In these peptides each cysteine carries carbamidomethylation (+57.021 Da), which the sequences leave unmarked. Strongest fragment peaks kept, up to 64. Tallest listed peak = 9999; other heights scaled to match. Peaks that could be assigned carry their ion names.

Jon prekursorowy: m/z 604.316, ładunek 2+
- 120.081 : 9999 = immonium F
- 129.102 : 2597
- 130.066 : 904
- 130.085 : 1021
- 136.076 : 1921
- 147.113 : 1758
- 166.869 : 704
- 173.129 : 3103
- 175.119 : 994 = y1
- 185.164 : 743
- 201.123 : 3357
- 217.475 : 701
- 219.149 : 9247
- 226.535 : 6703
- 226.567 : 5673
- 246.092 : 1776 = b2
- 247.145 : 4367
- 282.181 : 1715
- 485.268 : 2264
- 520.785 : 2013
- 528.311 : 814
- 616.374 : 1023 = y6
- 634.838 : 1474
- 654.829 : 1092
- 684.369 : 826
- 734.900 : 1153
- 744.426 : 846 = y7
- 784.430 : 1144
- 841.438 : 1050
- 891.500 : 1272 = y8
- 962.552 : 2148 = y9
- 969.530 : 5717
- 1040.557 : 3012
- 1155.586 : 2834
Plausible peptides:
1. NMAFQGITAVR [99%]
Calculated mass: 1206.6179 Da; Share of listed intensity explained: 21%; Backbone bonds with an ion: 5 of 10; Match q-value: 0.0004; From protein: leucine--tRNA ligase (FOMPIDRAFT_1054942, S8EYC5); Measured neutral mass: 1206.617 Da

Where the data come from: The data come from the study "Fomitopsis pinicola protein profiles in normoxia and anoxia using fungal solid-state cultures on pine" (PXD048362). The analysed material came from Fomitopsis pinicola. The proteins were cleaved with trypsin. What were the spectra measured on? Orbitrap Exploris 480.